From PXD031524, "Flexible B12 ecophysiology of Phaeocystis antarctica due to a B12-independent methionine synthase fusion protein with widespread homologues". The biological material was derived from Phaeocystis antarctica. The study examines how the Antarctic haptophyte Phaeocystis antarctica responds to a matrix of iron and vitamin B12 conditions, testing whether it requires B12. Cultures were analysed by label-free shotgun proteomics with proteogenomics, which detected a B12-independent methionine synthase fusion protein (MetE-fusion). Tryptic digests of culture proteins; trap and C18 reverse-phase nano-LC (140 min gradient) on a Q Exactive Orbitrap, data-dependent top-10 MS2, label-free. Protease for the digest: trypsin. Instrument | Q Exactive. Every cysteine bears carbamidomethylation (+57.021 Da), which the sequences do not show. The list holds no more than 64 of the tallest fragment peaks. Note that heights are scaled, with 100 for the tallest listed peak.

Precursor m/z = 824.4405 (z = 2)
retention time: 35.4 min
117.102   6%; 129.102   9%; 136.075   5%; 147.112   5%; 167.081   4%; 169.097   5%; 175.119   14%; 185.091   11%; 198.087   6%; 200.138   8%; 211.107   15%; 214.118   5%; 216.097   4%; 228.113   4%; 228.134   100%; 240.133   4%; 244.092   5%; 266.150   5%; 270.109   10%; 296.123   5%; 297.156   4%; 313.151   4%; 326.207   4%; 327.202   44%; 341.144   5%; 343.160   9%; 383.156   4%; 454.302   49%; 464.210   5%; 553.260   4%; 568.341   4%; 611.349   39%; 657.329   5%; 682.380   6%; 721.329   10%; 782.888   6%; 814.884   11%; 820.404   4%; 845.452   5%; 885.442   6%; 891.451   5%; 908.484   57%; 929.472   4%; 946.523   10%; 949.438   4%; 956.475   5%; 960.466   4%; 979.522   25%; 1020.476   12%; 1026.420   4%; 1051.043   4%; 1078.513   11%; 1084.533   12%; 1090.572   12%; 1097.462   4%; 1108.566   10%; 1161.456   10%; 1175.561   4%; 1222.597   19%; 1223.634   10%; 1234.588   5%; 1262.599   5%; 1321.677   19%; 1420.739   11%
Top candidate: VQVVNEAPENNPPIK - secure
Mods: none; Molecular formula: C72H118N20O24; Mass error: +2.2 ppm; Bonds covered: 10 of 14; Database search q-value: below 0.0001; Source protein: Uncharacterized protein (PANT1444_LOCUS38, A0A6T7MI32); Position in protein: 150-164; Precursor neutral mass: 1646.866 Da
Fragment matches:
129.102 y1-H2O
147.112 y1
169.097 int. AP
200.138 a2
211.107 b2-NH3
214.118 int. VN
216.097 int. NE-CO
228.134 b2
244.092 int. NE
327.202 b3
341.144 int. PEN
343.160 int. VNE
454.302 y4
568.341 y5
682.380 y6
891.451 y8-NH3
908.484 y8
979.522 y9
1108.566 y10
1222.597 y11
1321.677 y12
1420.739 y13
Probably mixed in: LGLTSGSADGTSSAAPVR [z=2] - y1 175.119, y9 845.452, b11 960.466, y13 1175.561, y14 1262.599